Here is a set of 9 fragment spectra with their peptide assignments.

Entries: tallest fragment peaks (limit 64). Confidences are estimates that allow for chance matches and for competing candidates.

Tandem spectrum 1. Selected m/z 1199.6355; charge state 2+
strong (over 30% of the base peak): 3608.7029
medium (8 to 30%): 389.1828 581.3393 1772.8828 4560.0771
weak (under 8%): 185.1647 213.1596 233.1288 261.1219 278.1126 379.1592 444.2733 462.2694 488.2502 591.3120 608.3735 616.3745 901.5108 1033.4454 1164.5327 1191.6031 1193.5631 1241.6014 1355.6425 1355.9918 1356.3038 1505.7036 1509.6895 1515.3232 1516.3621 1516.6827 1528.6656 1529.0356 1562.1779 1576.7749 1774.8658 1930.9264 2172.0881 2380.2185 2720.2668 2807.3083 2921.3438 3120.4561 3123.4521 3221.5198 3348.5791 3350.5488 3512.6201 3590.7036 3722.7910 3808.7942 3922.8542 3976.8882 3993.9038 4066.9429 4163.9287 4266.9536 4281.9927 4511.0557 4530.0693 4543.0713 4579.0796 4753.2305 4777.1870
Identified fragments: {"616.3745": "y5", "901.5108": "y8 +AVD", "1505.7036": "y13", "1576.7749": "y14 +A", "1772.8828": "y16 +PV", "1930.9264": "y18 +GT", "2172.0881": "y20 +LQ", "608.3735": "b6-18"}
Top candidate: ILLQGTPVAQMTEDAVDAERLK
Match confidence: fairly high, 90%
Other possibilities: n/a
Theoretical neutral mass: 2397.2574 Da; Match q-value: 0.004; From protein: Complement C3 (C3, P01024); Protein positions: 980-1001; Taxon: Homo sapiens

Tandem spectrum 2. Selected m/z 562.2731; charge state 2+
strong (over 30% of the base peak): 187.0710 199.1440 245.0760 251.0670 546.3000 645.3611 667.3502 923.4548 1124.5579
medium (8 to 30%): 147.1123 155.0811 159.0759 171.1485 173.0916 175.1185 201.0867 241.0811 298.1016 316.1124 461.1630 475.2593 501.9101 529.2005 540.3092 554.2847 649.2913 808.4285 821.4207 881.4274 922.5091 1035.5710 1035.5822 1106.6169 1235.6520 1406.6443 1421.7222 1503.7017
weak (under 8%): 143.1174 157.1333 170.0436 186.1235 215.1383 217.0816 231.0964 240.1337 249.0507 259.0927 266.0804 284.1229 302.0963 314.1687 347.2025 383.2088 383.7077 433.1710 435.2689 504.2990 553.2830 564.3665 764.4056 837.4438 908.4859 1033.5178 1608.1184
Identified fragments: {"175.1185": "y1 +R", "347.2025": "y3 +AT", "475.2593": "y4 +Q", "546.3000": "y5 +A", "645.3611": "y6 +V", "808.4285": "y7 +Y", "923.4548": "y8 +D", "201.0867": "b2 +EA", "316.1124": "b3 +D", "298.1016": "b3-18", "461.1630": "b4-18", "173.0916": "a2"}
Top candidate: EADYVAQATR
Match confidence: high, 99%
Other possibilities: n/a
Theoretical neutral mass: 1122.5306 Da; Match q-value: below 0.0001; From protein: Heme-binding protein 1 (HEBP1, Q9NRV9); Protein positions: 141-150; Taxon: Homo sapiens

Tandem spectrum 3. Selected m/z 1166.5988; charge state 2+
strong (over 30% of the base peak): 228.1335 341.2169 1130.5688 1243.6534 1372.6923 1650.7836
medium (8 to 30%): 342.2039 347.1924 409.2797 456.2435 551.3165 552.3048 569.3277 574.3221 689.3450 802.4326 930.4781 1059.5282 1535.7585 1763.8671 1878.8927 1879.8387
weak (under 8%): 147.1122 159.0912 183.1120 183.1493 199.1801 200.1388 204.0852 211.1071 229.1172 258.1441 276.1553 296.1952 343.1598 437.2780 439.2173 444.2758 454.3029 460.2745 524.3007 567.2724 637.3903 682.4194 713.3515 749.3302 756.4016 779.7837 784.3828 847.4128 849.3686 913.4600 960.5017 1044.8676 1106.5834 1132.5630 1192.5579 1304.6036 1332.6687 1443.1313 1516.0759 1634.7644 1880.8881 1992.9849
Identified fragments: {"147.1122": "y1 +K", "276.1553": "y2 +E", "347.1924": "y3 +A", "460.2745": "y4 +I", "574.3221": "y5 +N", "689.3450": "y6 +D", "802.4326": "y7 +L", "930.4781": "y8 +Q", "1059.5282": "y9 +E", "1130.5688": "y10 +A", "1243.6534": "y11 +L", "1372.6923": "y12 +E", "1535.7585": "y13 +Y", "1650.7836": "y14 +D", "1763.8671": "y15 +L", "1878.8927": "y16 +D", "228.1335": "b2 +LN", "341.2169": "b3 +L", "454.3029": "b4 +L", "569.3277": "b5 +D", "682.4194": "b6 +L", "960.5017": "b8 +DY", "258.1441": "y2-18", "913.4600": "y8-17", "211.1071": "b2-17", "437.2780": "b4-17", "551.3165": "b5-18", "552.3048": "b5-17", "200.1388": "a2", "229.1172": "int. LD", "342.2039": "int. LLD", "343.1598": "int. LDN", "456.2435": "int. NLLD"}
Top candidate: LNLLDLDYELAEQLDNIAEK
Match confidence: high, 99%
Other possibilities: n/a
Theoretical neutral mass: 2331.1846 Da; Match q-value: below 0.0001; From protein: Collagen alpha-3(VI) chain (COL6A3, P12111); Protein positions: 2008-2027; Taxon: Homo sapiens

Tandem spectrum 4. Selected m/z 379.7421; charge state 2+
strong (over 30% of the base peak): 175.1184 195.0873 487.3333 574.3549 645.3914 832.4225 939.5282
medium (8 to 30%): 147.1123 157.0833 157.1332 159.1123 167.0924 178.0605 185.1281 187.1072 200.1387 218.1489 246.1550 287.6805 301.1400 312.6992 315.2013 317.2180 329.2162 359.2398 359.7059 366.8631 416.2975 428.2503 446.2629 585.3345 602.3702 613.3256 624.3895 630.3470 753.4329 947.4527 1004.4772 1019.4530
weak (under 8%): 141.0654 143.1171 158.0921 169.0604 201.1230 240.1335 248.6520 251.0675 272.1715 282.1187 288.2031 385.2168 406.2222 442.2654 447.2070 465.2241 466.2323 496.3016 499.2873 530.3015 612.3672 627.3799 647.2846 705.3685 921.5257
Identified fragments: {"147.1123": "y1 +K", "218.1489": "y2 +A", "317.2180": "y3 +V", "446.2629": "y4 +E", "574.3549": "y5 +K", "287.6805": "y5(2+)", "645.3914": "y6 +A", "185.1281": "b2 +LA", "442.2654": "b4 +KE", "612.3672": "b6 +VA", "200.1387": "y2-18", "201.1230": "y2-17", "428.2503": "y4-18", "627.3799": "y6-18", "157.1332": "a2"}
Top candidate: LAKEVAK
Match confidence: high, 99%
Other possibilities: n/a
Theoretical neutral mass: 757.4698 Da; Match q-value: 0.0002; From protein: Vinculin (VCL, P18206); Protein positions: 1032-1038; Taxon: Homo sapiens

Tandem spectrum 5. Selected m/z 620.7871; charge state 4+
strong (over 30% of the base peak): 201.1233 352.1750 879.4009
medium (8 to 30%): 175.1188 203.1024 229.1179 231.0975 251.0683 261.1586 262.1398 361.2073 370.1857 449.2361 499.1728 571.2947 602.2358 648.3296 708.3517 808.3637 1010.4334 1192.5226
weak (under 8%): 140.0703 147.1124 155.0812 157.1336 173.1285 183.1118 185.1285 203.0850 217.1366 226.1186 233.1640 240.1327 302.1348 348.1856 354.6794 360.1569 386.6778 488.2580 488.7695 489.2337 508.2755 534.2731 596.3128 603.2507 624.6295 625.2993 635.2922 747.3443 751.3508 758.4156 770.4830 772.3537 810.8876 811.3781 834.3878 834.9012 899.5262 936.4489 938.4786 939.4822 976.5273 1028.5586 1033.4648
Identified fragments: {"175.1188": "y1 +R", "488.2580": "y4 +ANQ", "635.2922": "y5 +M(+15.99)", "772.3537": "y6 +H", "386.6778": "y6(2+)", "810.8876": "y13(2+)", "1033.4648": "y17(2+)", "231.0975": "b2 +TE", "302.1348": "b3 +A", "571.2947": "y5-64", "708.3517": "y6-64", "354.6794": "y6-64(2+)", "203.1024": "a2"}
Top candidate: TEALMDAQKEDFNSKHM(+15.99)ANQR
Match confidence: fairly high, 90%
Other possibilities: n/a
Theoretical neutral mass: 2479.1220 Da; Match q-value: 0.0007; From protein: Laminin subunit beta-2 (LAMB2, P55268); Protein positions: 1368-1388; Taxon: Homo sapiens

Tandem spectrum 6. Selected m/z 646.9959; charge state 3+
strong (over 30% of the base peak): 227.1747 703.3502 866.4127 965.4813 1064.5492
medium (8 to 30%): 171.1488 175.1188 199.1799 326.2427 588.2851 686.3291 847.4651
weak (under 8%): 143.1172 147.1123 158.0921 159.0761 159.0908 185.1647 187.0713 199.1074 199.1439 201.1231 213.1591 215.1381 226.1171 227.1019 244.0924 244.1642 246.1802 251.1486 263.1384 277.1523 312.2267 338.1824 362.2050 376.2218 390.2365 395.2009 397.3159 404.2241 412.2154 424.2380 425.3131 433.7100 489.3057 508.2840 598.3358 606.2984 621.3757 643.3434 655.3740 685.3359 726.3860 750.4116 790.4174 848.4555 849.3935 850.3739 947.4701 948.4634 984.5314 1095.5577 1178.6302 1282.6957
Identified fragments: {"175.1188": "y1 +R", "338.1824": "y2 +Y", "395.2009": "y3 +G", "508.2840": "y4 +L", "621.3757": "y5 +I", "750.4116": "y6 +E", "847.4651": "y7 +P", "424.2380": "y7(2+)", "199.1439": "b2 +VV", "158.0921": "y1-17", "171.1488": "a2"}
Top candidate: VVFTC(+57.02)QATANPEILGYR
Match confidence: fairly high, 90%
Other possibilities: n/a
Theoretical neutral mass: 1937.9669 Da; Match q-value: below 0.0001; From protein: Kin of IRRE-like protein 1 (KIRREL1, Q96J84); Protein positions: 240-256; Taxon: Homo sapiens

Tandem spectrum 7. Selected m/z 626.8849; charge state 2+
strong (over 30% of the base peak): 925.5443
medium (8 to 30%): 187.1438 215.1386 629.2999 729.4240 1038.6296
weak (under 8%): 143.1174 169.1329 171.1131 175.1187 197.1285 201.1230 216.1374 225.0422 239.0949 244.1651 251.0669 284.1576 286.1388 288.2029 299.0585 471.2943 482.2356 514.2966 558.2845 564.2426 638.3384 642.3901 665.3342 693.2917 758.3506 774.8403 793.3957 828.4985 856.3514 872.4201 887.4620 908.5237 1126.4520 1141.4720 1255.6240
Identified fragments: {"175.1187": "y1 +R", "288.2029": "y2 +I", "514.2966": "y4 +PE", "642.3901": "y5 +K", "729.4240": "y6 +S", "828.4985": "y7 +V", "925.5443": "y8 +P", "1038.6296": "y9 +L", "215.1386": "b2 +TL", "908.5237": "y8-17", "197.1285": "b2-18", "187.1438": "a2", "284.1576": "int. PVS"}
Top candidate: TLLPVSKPEIR
Match confidence: high, 99%
Other possibilities: n/a
Theoretical neutral mass: 1251.7551 Da; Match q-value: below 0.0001; From protein: Complement C5 (C5, P01031); Protein positions: 756-766; Taxon: Homo sapiens

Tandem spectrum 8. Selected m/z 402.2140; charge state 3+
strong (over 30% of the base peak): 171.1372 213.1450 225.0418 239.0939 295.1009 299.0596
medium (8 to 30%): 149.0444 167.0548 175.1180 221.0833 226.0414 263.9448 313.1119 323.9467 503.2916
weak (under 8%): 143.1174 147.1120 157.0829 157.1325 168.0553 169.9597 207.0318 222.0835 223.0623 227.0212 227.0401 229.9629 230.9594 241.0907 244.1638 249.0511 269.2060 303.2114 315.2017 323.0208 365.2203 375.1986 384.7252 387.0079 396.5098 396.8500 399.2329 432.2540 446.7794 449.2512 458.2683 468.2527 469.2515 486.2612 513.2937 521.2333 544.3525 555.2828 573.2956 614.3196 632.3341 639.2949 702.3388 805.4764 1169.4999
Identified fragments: {"147.1120": "y1 +K", "303.2114": "y2 +R", "432.2540": "y3 +E", "503.2916": "y4 +A", "632.3341": "y5 +E", "399.2329": "b3 +RLE", "486.2612": "b4 +S", "573.2956": "b5 +S", "702.3388": "b6 +E", "614.3196": "y5-18", "468.2527": "b4-18", "555.2828": "b5-18", "458.2683": "a4"}
Top candidate: RLESSEAERK
Match confidence: fairly high, 90%
Other possibilities: n/a
Theoretical neutral mass: 1203.6208 Da; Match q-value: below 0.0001; From protein: Ankycorbin (RAI14, Q9P0K7); Protein positions: 444-453; Taxon: Homo sapiens

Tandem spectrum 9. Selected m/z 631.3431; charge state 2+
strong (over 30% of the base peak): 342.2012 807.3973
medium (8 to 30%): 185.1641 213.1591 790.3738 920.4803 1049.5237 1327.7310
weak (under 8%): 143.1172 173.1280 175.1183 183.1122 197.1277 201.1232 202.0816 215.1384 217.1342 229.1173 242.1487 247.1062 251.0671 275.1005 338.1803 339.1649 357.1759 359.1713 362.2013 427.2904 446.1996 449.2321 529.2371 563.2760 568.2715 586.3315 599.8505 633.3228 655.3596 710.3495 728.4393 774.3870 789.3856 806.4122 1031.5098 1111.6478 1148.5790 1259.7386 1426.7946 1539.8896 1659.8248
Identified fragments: {"362.2013": "y3 +TNK", "449.2321": "y4 +S", "563.2760": "y5 +N", "710.3495": "y6 +F", "807.3973": "y7 +P", "920.4803": "y8 +I", "1049.5237": "y9 +E", "213.1591": "b2 +IV", "342.2012": "b3 +E", "789.3856": "y7-18", "790.3738": "y7-17", "1031.5098": "y9-18", "185.1641": "a2", "201.1232": "int. VE-28", "202.0816": "int. NS", "229.1173": "int. VE", "359.1713": "int. PFN", "446.1996": "int. PFNS"}
Top candidate: IVEIPFNSTNK
Match confidence: high, 99%
Other possibilities: n/a
Theoretical neutral mass: 1260.6714 Da; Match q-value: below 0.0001; From protein: Sodium/potassium-transporting ATPase subunit alpha-1 (ATP1A1, P05023); Protein positions: 477-487; Taxon: Homo sapiens

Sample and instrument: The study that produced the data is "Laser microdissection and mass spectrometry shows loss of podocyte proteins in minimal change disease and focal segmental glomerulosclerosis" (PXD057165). The sample under study is from Homo sapiens. Observational proteomic study comparing podocyte proteins in laser-microdissected glomeruli from kidney biopsies of adults with minimal change disease and primary focal segmental glomerulosclerosis against membranous nephropathy (proteinuric control) and time-zero kidney transplant biopsies (nonproteinuric control). Each case was processed and analysed separately by label-free LC-MS/MS. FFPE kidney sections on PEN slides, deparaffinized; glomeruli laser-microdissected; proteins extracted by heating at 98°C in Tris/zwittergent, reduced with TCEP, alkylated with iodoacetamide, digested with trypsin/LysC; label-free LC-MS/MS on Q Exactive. The protein sample was treated with trypsin for digestion. The instrument was Q Exactive.